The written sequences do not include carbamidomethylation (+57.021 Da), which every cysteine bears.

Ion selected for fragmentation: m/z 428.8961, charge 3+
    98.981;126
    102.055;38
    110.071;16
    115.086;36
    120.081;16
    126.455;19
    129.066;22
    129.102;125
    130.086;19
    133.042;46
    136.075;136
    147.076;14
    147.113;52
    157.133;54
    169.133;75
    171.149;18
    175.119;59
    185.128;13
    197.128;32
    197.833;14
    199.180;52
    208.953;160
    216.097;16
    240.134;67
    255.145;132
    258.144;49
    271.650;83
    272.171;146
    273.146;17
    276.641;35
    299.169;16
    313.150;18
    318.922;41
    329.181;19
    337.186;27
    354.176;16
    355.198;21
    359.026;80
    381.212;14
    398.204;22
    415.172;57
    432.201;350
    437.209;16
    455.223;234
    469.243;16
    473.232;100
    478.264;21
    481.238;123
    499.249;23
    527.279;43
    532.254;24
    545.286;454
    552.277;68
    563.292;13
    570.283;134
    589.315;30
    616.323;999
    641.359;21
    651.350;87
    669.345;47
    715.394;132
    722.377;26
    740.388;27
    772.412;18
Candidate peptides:
#1 EKSGAPVALCPR [99%]
Modified residues: only the fixed ones
Molecular formula: C54H93N17O17S
Calculated mass: 1283.6656 Da
Precursor error: +0.7 ppm
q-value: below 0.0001
Protein's organism: Sordaria macrospora
Observed mass: 1283.666 Da
Stretches of unproven order: E1-K2, S3-A5
Fragment annotation:
102.055,a1
129.066,int(GA)
133.042,imm C(cam)
157.133,int(AL-CO)
169.133,int(PV-CO)
175.119,y1
185.128,int(AL)
197.128,int(PV)
216.097,int(SGA)
240.134,b2-H2O
255.145,y2-NH3
258.144,b2
272.171,y2
273.146,y4++
276.641,b6-H2O++
313.150,int(SGAP)
415.172,y3-NH3
432.201,y3
455.223,b5-H2O
473.232,b5
545.286,y4
552.277,b6-H2O
570.283,b6
616.323,y5
641.359,a7
651.350,b7-H2O
669.345,b7
715.394,y6
722.377,b8-H2O
740.388,b8

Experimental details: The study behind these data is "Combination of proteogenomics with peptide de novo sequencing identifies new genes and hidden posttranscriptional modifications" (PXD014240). Origin (species): Sordaria macrospora. Enzymatic digestion was performed using trypsin.